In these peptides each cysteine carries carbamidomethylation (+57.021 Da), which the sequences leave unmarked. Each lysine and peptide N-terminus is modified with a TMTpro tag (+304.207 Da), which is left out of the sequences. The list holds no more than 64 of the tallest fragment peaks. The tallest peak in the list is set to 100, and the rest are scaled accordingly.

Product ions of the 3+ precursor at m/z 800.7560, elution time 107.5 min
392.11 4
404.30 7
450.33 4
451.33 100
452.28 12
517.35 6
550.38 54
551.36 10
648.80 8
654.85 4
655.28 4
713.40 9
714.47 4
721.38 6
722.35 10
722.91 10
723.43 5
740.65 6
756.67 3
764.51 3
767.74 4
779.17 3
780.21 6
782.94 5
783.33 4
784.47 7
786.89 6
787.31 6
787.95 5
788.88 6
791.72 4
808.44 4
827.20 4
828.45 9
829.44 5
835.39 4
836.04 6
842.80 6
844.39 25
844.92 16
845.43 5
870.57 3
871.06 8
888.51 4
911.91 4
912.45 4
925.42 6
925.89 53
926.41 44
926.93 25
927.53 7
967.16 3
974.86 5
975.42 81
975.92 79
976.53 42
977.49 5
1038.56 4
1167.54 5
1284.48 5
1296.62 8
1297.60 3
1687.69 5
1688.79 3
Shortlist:
#1 VLGFSTEEEFEDYVK | firm
Modified residues: only the fixed ones
Molecular formula: C98[13C]14H168N18[15N]4O35
Theoretical neutral mass: 2399.2394 Da
Error: +2.8 ppm
Share of listed intensity explained: 54%
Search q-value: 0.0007
Observed mass: 2399.246 Da
Fragment ions:
392.11 4 ?
404.30 7 b1
450.33 4 ?
451.33 100 y1
452.28 12 y1+i
517.35 6 b2
550.38 54 y2
551.36 10 y2+i
648.80 8 b9^2
654.85 4 ?
655.28 4 ?
713.40 9 y3
714.47 4 y3+i
721.38 6 b4
722.35 10 b10^2
722.91 10 ?
723.43 5 ?
740.65 6 ?
756.67 3 ?
764.51 3 ?
767.74 4 ?
779.17 3 ?
780.21 6 ?
782.94 5 ?
783.33 4 ?
784.47 7 ?
786.89 6 b11^2
787.31 6 ?
787.95 5 ?
788.88 6 ?
791.72 4 ?
808.44 4 b5
827.20 4 ?
828.45 9 y4
829.44 5 y4+i
835.39 4 b12-H2O^2
836.04 6 ?
842.80 6 ?
844.39 25 b12^2
844.92 16 ?
845.43 5 ?
870.57 3 ?
871.06 8 ?
888.51 4 ?
911.91 4 ?
912.45 4 ?
925.42 6 ?
925.89 53 b13^2
926.41 44 ?
926.93 25 ?
927.53 7 ?
967.16 3 ?
974.86 5 ?
975.42 81 b14^2
975.92 79 ?
976.53 42 ?
977.49 5 ?
1038.56 4 b7
1167.54 5 b8
1284.48 5 ?
1296.62 8 b9
1297.60 3 b9+i
1687.69 5 b12
1688.79 3 b12+i

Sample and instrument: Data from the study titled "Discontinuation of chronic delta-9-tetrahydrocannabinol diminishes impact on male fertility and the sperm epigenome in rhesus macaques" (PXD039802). Species of origin: Macaca mulatta. Sample conditions: run type: fraction series; material: seminal fluid; mixed conditions: pre-THC, moderate THC, heavy THC and post-discontinuation samples plus pooled reference. Digestion of the proteins employed trypsin. The measurements were made on Orbitrap Fusion. Expect fragment mass errors of up to 0.5 m/z.